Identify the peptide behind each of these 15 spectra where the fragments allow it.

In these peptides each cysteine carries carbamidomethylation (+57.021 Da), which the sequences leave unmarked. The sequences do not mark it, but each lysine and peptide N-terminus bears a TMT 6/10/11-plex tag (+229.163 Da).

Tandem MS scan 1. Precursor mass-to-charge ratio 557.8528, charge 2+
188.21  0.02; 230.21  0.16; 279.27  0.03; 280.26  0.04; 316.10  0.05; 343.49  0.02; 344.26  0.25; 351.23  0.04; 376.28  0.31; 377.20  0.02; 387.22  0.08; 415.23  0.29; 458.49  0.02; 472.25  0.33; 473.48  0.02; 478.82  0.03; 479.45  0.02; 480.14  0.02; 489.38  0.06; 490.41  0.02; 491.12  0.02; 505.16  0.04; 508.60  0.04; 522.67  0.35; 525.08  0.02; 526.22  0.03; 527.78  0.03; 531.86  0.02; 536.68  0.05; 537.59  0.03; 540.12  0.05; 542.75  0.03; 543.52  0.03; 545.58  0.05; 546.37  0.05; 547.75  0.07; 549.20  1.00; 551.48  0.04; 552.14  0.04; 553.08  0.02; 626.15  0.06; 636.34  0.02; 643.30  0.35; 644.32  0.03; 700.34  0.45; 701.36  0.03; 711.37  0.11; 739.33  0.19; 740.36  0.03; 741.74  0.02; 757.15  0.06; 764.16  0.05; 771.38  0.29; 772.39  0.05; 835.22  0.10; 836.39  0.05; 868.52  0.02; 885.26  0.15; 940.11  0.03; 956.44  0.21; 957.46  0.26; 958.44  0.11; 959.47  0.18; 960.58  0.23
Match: NAGPGIK
Conf.: very high
Modified residues: only the fixed ones
Protein's organism: Mus musculus
Marked peaks: a1 at 316.10 | b1 at 344.26 | y1 at 376.28 | y1 isotope at 377.20 | a2 at 387.22 | b2 at 415.23 | b3 at 472.25 | y2 at 489.38 | y2 isotope at 490.41 | precursor-H2O++ at 549.20 | b4-NH3 at 552.14 | b4-NH3 isotope at 553.08 | b5 at 626.15 | y4 at 643.30 | y4 isotope at 644.32 | y5 at 700.34 | y5 isotope at 701.36 | a6 at 711.37 | b6 at 739.33 | b6 isotope at 740.36 | y6 at 771.38 | y6 isotope at 772.39

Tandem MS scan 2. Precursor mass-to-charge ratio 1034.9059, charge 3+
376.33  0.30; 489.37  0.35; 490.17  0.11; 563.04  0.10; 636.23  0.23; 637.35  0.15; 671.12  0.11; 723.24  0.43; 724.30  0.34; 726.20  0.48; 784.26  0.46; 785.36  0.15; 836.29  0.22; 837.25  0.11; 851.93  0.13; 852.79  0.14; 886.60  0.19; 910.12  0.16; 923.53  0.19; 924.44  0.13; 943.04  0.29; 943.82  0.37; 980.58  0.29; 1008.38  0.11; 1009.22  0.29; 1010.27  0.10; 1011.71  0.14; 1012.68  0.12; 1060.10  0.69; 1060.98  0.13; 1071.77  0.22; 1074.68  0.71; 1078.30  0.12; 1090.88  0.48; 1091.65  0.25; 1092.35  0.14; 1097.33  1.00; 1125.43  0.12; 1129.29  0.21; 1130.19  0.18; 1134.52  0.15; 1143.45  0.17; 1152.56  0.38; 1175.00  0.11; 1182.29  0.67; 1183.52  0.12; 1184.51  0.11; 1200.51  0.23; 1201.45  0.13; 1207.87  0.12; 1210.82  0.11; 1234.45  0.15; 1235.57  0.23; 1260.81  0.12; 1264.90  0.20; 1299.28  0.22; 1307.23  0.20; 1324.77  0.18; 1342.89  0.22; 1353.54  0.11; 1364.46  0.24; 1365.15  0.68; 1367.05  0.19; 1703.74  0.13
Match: SILQLPETELGEYSLGGYSISFLK
Conf.: very high
Modified residues: only the fixed ones
Protein's organism: Mus musculus
Marked peaks: y1 at 376.33 | y2 at 489.37 | y3 at 636.23 | b4 at 671.12 | y4 at 723.24 | b5 at 784.26 | b5 isotope at 785.36 | y5 at 836.29 | y5 isotope at 837.25 | b13++ at 851.93 | y6 at 923.53 | y6 isotope at 924.44 | b15-H2O++ at 943.04 | b16++ at 980.58 | b17++ at 1009.22 | b18++ at 1090.88 | y8 at 1143.45 | y9 at 1200.51 | y9 isotope at 1201.45 | b21++ at 1234.45 | b10 at 1353.54 | b23++ at 1364.46

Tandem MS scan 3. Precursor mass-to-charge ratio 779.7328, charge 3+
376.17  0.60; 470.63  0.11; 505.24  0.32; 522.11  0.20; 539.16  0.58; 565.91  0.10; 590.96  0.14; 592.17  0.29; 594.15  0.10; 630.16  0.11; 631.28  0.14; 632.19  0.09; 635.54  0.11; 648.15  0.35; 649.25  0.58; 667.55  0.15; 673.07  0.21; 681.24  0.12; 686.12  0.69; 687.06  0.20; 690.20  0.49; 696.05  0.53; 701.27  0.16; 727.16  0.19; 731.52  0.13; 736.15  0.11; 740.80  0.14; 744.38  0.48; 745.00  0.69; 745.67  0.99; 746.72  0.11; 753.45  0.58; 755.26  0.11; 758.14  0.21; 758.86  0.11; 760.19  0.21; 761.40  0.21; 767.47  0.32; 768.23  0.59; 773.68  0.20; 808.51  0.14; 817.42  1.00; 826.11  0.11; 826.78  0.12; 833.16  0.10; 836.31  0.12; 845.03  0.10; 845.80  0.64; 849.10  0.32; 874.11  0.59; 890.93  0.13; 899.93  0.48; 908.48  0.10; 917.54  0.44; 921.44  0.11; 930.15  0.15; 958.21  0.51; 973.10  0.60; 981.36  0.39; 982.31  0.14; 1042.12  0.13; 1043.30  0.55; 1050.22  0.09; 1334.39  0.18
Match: GLEGSPSTPTMNSYFYK
Conf.: very high
Modified residues: only the fixed ones
Protein's organism: Mus musculus
Marked peaks: y1 at 376.17 | b8-H2O++ at 470.63 | y2-NH3 at 522.11 | y2 at 539.16 | b5 at 673.07 | y9-H2O++ at 681.24 | y3 at 686.12 | y3 isotope at 687.06 | y9++ at 690.20 | b12++ at 701.27 | y10++ at 740.80 | b13++ at 745.00 | precursor-H2O+++ at 773.68 | b14-H2O++ at 817.42 | b14++ at 826.11 | y12++ at 833.16 | y4 at 849.10 | b15-H2O++ at 890.93 | b15++ at 899.93 | b8 at 958.21 | b16++ at 981.36 | y6 at 1050.22

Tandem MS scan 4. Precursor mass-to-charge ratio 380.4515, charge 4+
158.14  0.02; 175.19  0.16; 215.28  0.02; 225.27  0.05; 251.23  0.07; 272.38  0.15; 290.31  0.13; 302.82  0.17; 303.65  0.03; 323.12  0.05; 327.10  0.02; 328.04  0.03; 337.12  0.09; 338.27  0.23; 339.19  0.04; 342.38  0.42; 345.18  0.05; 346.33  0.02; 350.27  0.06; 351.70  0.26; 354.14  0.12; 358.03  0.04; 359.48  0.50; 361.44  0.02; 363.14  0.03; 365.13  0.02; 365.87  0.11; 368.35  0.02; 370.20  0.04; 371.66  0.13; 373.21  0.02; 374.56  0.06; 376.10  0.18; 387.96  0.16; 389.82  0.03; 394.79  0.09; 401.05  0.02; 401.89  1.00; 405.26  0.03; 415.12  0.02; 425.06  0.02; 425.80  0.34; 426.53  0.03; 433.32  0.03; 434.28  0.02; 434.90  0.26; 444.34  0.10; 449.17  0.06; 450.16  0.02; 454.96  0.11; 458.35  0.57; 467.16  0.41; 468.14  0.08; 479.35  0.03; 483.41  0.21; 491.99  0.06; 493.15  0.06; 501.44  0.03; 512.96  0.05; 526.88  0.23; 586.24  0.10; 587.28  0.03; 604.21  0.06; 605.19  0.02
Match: ASREEIHEYR
Conf.: very high
Modified residues: only the fixed ones
Protein's organism: Mus musculus
Marked peaks: y1 at 175.19 | y4++ at 302.82 | b4++ at 337.12 | y2 at 338.27 | b7+++ at 351.70 | y5++ at 359.48 | precursor-H2O++++ at 376.10 | b8+++ at 394.79 | b5++ at 401.89 | b6++ at 458.35 | y3 at 467.16 | y3 isotope at 468.14 | b7++ at 526.88 | y4-H2O at 586.24 | y4 at 604.21 | y4 isotope at 605.19

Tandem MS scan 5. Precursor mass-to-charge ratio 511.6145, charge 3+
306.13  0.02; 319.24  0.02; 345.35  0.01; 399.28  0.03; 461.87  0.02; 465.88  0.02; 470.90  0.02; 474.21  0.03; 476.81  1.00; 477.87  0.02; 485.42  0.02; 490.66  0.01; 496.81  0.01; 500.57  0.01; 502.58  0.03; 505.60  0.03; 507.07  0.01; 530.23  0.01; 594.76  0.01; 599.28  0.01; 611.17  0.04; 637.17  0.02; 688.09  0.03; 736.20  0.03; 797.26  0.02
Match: HAAGAVWHEVAR
Conf.: high
Modified residues: only the fixed ones
Protein's organism: Mus musculus
Marked peaks: y6++ at 399.28 | y4 at 474.21 | precursor-H2O+++ at 505.60 | y5 at 611.17 | b5 at 637.17 | b6 at 736.20 | y6 at 797.26

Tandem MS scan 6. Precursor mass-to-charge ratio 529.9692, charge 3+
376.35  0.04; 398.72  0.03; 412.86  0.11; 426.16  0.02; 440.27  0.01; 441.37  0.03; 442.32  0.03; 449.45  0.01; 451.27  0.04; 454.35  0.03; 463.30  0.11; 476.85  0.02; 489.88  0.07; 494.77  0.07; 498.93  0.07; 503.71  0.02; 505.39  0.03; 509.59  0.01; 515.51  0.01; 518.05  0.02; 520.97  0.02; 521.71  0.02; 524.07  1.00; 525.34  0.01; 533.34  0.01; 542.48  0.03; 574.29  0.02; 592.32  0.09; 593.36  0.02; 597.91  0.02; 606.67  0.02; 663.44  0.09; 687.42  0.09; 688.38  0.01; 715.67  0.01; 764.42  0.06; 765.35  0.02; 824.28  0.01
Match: ACLIHTASEK
Conf.: very high
Modified residues: only the fixed ones
Protein's organism: Mus musculus
Marked peaks: y1 at 376.35 | b5++ at 412.86 | y6-H2O++ at 442.32 | y6++ at 451.27 | b6-H2O++ at 454.35 | b6++ at 463.30 | b7-H2O++ at 489.88 | y2 at 505.39 | precursor-H2O+++ at 524.07 | b8++ at 542.48 | y3 at 592.32 | y3 isotope at 593.36 | y4 at 663.44 | b4 at 687.42 | b4 isotope at 688.38 | y5 at 764.42 | y5 isotope at 765.35

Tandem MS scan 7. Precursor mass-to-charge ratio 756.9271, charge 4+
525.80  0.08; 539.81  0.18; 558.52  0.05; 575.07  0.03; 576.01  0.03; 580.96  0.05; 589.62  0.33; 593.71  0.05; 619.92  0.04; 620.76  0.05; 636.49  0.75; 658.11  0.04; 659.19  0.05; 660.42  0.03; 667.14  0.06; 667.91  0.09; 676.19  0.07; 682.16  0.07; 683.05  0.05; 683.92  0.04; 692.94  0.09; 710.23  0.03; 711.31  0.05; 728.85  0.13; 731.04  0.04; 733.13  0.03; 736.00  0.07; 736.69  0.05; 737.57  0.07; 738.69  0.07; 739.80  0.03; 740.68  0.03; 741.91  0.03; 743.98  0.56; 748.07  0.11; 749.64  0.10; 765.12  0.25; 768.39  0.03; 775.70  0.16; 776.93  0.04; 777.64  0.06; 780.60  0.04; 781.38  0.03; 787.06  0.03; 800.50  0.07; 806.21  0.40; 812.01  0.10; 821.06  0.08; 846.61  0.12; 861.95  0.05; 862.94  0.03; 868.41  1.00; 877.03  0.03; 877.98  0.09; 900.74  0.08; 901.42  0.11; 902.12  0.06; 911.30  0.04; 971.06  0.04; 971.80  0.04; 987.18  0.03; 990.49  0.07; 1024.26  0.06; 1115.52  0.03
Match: VYLAPDGTSAEYGSIPVDINKK
Conf.: high
Modified residues: only the fixed ones
Marked peaks: y7++ at 636.49 | y8++ at 692.94 | y10++ at 765.12 | b14-H2O++ at 812.01 | b14++ at 821.06 | y11++ at 846.61 | b15-H2O++ at 868.41

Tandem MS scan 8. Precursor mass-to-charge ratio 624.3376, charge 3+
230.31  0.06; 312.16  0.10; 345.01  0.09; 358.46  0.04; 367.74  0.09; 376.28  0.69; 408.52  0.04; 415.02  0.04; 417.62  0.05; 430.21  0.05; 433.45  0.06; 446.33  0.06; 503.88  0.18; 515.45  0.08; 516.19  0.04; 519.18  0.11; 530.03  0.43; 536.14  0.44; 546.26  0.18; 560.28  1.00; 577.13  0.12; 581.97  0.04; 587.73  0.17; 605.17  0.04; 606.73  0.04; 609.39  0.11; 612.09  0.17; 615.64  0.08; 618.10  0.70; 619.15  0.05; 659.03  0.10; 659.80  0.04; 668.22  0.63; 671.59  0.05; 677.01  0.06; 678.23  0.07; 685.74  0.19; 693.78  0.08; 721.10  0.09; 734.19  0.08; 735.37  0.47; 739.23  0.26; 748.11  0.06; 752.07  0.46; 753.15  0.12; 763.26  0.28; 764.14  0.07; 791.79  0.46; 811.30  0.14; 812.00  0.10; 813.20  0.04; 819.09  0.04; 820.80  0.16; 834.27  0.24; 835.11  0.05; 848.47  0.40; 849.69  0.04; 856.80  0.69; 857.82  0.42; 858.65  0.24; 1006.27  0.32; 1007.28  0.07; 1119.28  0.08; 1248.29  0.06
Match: SLFGSIGDIESCK
Conf.: very high
Modified residues: only the fixed ones
Protein's organism: Mus musculus
Marked peaks: y3++ at 312.16 | y1 at 376.28 | b6-H2O++ at 408.52 | b6++ at 417.62 | b2 at 430.21 | b7++ at 446.33 | b8++ at 503.88 | y7++ or y2-NH3 at 519.18 | y2 at 536.14 | b9++ at 560.28 | b3 at 577.13 | y3-H2O at 605.17 | b10-H2O++ at 615.64 | precursor-H2O+++ at 618.10 | b11++ at 668.22 | b5 or y11++ at 721.10 | y4-H2O at 734.19 | b12-H2O++ at 739.23 | b12++ at 748.11 | y4 at 752.07 | y4 isotope at 753.15 | b6 at 834.27 | b6 isotope at 835.11 | b8 at 1006.27 | b8 isotope at 1007.28 | b9 at 1119.28 | b10 at 1248.29

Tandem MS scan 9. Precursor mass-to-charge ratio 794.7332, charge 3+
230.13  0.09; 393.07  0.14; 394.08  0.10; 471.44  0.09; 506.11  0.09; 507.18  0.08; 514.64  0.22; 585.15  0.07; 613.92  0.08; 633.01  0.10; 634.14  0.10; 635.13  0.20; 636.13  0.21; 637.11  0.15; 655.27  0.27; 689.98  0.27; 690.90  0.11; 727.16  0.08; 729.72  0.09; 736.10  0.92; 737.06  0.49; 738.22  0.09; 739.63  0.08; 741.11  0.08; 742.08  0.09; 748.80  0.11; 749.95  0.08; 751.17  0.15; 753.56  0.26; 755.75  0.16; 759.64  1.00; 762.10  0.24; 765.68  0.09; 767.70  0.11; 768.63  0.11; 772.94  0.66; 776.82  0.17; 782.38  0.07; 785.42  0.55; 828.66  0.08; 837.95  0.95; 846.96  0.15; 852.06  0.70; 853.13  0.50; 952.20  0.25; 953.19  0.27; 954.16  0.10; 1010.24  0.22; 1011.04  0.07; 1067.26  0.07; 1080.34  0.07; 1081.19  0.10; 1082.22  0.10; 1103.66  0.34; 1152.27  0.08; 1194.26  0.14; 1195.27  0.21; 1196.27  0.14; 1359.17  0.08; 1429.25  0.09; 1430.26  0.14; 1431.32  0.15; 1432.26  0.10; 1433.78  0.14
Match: KPASVSPTT(+79.97)PTSPTEGEAS
Conf.: low
Alternative assignments: KPASVSPTTPTS(+79.97)PTEGEAS (very low); KPASVS(+79.97)PTTPTSPTEGEAS (very low)
Protein's organism: Mus musculus
Marked peaks (first sequence): b5++ at 471.44 | b8++ at 613.92 | b9-H3PO4++ at 655.27 | b12-H2O++ at 837.95 | b12++ or b13-H3PO4++ at 846.96 | b17++ at 1103.66

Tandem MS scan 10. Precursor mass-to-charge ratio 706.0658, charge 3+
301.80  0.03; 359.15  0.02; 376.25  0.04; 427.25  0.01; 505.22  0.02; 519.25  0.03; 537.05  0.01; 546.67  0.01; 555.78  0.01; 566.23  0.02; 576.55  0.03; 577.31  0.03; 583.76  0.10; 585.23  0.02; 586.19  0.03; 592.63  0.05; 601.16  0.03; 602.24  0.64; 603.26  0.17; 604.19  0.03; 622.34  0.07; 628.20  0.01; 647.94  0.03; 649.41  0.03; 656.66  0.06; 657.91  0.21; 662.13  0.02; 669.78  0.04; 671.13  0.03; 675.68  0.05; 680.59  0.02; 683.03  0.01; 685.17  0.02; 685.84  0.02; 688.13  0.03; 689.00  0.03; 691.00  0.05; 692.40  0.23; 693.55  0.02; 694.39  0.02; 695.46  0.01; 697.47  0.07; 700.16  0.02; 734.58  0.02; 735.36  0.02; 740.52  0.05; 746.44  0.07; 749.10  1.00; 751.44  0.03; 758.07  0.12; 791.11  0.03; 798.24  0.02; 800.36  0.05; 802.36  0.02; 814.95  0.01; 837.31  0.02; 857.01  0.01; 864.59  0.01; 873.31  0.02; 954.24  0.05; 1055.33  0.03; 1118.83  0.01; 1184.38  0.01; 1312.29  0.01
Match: TLNLGQNCIASLPEK
Conf.: very high
Modified residues: only the fixed ones
Protein's organism: Mus musculus
Marked peaks: y3++ at 301.80 | y1-NH3 at 359.15 | y1 at 376.25 | y2 at 505.22 | y3 at 602.24 | y3 isotope at 603.26 | b10++ at 657.91 | b11-H2O++ at 692.40 | y4-H2O at 697.47 | b12-H2O++ at 749.10 | b12++ at 758.07 | y5 at 802.36

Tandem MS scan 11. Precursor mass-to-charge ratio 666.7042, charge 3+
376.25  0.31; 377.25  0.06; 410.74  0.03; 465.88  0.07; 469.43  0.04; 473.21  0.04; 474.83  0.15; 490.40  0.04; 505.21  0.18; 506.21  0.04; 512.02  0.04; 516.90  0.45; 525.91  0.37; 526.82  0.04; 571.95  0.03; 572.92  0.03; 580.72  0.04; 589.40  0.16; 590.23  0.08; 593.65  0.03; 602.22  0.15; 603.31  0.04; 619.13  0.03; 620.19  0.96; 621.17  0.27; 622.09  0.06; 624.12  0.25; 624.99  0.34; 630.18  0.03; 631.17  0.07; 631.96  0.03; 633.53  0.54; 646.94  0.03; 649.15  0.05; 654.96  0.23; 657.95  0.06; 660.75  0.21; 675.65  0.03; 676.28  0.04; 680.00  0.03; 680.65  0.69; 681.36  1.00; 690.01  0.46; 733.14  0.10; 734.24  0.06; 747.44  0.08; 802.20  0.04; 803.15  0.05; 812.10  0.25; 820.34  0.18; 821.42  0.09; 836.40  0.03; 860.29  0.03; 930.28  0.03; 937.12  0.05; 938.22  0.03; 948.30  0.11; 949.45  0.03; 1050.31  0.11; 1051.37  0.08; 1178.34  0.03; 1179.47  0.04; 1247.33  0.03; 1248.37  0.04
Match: LFVSCTIQSIDEK
Conf.: very high
Modified residues: only the fixed ones
Protein's organism: Mus musculus
Marked peaks: y1 at 376.25 | y1 isotope at 377.25 | y6++ at 474.83 | y2 at 505.21 | y2 isotope at 506.21 | b7-H2O++ at 516.90 | b7++ at 525.91 | b3 at 589.40 | b3 isotope at 590.23 | y3-H2O at 602.22 | y3-H2O isotope at 603.31 | y3 at 620.19 | y3 isotope at 621.17 | b9-H2O++ at 624.12 | b9++ at 633.53 | precursor-H2O+++ at 660.75 | b4 at 676.28 | b10-H2O++ at 680.65 | b10++ at 690.01 | y4 at 733.14 | y4 isotope at 734.24 | b11++ at 747.44 | b12++ at 812.10 | y5 at 820.34 | y5 isotope at 821.42 | b5 at 836.40 | y6 at 948.30 | y6 isotope at 949.45 | b7 at 1050.31 | b7 isotope at 1051.37

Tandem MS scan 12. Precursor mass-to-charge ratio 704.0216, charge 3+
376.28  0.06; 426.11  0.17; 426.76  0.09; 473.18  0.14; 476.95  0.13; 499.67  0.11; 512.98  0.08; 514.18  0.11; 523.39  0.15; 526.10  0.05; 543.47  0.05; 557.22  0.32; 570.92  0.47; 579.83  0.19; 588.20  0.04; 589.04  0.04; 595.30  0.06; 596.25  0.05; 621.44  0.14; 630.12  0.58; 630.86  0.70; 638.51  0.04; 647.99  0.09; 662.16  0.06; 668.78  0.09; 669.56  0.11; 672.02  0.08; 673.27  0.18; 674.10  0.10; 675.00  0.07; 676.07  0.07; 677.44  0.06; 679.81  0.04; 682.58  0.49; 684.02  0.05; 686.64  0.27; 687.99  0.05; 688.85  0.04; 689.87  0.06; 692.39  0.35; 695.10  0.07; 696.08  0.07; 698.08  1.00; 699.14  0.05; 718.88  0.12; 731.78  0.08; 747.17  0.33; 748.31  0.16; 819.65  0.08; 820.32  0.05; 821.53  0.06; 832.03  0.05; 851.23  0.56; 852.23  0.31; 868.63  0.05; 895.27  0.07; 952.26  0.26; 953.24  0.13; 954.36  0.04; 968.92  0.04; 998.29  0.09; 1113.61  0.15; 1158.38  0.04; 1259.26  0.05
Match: ECEVPNSLTPADVFFR
Conf.: high
Modified residues: only the fixed ones
Protein's organism: Mus musculus
Marked peaks: y7++ at 426.11 | y8++ at 476.95 | b8-H2O++ at 570.92 | b8++ at 579.83 | b9-H2O++ at 621.44 | b9++ at 630.12 | b3 at 647.99 | y12-H2O++ at 673.27 | y12++ at 682.58 | precursor-H2O+++ at 698.08 | y13++ at 731.78 | b4 at 747.17 | b4 isotope at 748.31 | b13++ at 821.53 | y7 at 851.23 | y7 isotope at 852.23 | y8 at 952.26 | y8 isotope at 953.24 | b8 at 1158.38 | b9 at 1259.26

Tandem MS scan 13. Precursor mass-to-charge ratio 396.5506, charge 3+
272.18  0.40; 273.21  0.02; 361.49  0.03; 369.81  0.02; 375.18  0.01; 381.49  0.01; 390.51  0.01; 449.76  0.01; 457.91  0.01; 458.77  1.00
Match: LHYGTDPR
Conf.: high
Modified residues: only the fixed ones
Protein's organism: Mus musculus
Marked peaks: y2 at 272.18 | b6++ at 458.77

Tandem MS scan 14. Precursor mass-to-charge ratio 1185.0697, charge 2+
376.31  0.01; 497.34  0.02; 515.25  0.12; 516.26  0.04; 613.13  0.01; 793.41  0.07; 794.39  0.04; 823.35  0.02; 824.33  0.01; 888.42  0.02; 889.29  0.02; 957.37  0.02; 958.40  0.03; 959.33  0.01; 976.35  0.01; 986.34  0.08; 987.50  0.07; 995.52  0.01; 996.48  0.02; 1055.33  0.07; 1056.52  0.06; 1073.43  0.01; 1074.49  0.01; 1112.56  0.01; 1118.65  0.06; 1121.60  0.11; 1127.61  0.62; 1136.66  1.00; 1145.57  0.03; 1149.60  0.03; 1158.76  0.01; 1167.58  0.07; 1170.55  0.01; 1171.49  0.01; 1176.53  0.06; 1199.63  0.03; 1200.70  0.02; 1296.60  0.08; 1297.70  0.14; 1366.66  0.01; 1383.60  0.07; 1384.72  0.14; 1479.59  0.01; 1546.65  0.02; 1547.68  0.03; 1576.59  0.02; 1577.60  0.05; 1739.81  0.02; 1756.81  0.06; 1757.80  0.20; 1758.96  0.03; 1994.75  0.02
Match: ESS(+79.97)PLYSPGFSDSTSAAK
Conf.: moderate
Alternative assignments: ES(+79.97)SPLYSPGFSDSTSAAK (very low)
Protein's organism: Mus musculus
Marked peaks (first sequence): b3-H3PO4 at 515.25 | b3-H3PO4 isotope at 516.26 | b3 at 613.13 | y6 at 793.41 | y6 isotope at 794.39 | b5 at 823.35 | b5 isotope at 824.33 | b6-H3PO4 at 888.42 | a6 at 958.40 | b6 at 986.34 | b6 isotope at 987.50 | y8 at 995.52 | b7-H2O at 1055.33 | b7 at 1073.43 | y10 at 1199.63 | y10 isotope at 1200.70 | y11 at 1296.60 | y12 at 1383.60 | b12 at 1576.59 | y15 at 1756.81

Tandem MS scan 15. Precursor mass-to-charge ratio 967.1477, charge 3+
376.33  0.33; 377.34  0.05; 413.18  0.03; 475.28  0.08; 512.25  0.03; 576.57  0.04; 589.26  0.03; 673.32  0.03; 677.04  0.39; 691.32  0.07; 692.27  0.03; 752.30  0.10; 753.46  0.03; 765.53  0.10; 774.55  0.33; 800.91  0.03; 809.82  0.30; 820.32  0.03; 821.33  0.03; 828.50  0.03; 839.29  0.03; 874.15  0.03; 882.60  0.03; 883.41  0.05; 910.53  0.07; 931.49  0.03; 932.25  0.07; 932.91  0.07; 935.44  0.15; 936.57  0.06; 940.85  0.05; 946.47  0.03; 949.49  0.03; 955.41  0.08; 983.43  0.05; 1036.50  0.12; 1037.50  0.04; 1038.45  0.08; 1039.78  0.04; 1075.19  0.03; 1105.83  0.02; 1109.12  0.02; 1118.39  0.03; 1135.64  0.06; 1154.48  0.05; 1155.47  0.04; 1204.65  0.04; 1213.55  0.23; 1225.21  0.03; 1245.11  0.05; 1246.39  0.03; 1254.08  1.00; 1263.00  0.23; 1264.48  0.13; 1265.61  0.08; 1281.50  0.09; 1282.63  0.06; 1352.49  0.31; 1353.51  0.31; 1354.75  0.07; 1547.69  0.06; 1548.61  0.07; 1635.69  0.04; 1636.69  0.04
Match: DMLYSAQDQAPSVEVTDEDTVK
Conf.: very high
Modified residues: only the fixed ones
Protein's organism: Mus musculus
Marked peaks: y1 at 376.33 | y1 isotope at 377.34 | y2 at 475.28 | b3 at 589.26 | y4-H2O at 673.32 | b10++ at 677.04 | y4 at 691.32 | y4 isotope at 692.27 | b4 at 752.30 | b4 isotope at 753.46 | y12-H2O++ at 765.53 | y12++ at 774.55 | y13++ at 809.82 | y5 at 820.32 | b5 at 839.29 | b6 at 910.53 | y15++ at 931.49 | y6 at 935.44 | y6 isotope at 936.57 | y7 at 1036.50 | y7 isotope at 1037.50 | b7 at 1038.45 | y8 at 1135.64 | b21++ at 1263.00 | b9-NH3 or y9 at 1264.48 | b9 at 1281.50 | b9 isotope at 1282.63 | b10 at 1352.49 | b10 isotope at 1353.51 | y12 at 1547.69 | y12 isotope at 1548.61 | b13 at 1635.69 | b13 isotope at 1636.69

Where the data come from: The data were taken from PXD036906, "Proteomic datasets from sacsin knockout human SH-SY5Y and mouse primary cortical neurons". Species: Mus musculus. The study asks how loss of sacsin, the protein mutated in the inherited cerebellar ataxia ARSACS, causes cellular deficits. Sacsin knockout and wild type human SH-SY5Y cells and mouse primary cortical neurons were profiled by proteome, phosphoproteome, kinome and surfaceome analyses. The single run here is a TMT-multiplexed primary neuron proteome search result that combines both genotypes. Digestion: trypsin. The method of fragmentation was CID. Expect fragment mass errors of up to 0.5 m/z.